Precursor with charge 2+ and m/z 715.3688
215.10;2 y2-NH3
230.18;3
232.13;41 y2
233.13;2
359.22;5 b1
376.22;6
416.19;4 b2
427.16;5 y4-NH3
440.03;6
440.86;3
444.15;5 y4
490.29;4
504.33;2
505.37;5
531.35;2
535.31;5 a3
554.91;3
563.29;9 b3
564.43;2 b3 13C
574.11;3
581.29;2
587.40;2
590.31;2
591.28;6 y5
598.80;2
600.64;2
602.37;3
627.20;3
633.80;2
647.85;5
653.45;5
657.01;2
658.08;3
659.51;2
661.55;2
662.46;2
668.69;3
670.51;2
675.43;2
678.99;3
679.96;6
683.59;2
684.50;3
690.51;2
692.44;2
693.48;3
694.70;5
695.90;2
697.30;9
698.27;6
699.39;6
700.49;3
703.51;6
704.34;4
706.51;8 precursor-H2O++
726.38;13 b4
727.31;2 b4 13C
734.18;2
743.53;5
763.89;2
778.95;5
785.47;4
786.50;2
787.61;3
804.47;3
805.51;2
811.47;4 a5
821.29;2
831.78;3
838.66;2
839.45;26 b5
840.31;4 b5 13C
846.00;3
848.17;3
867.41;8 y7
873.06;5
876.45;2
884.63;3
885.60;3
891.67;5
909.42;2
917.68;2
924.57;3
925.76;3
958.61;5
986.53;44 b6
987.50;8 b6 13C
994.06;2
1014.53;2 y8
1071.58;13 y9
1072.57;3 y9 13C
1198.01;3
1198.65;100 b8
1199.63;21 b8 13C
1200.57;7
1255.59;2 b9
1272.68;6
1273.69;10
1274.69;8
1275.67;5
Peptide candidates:
1. (+229.16)-EGFYLFPDGR, 0.99
Molecular formula: C65[13C]4H97N14[15N]O18
Theoretical neutral mass: 1428.7241 Da
Share of listed intensity explained: 56%
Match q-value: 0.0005
Protein's organism: Homo sapiens
Residues the ladder does not order: P7-D8

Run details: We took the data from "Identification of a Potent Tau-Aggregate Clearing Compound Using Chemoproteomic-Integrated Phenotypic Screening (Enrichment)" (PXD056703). Source species: Homo sapiens. Sample conditions: strain: SH-SY5Y; material: cell lysate; extract: streptavidin enrichment of probe-labelled proteins. The proteins were cleaved with trypsin. Precursors were fragmented using CID; instrument: Orbitrap Fusion Lumos. Fragment tolerance: 0.5 m/z.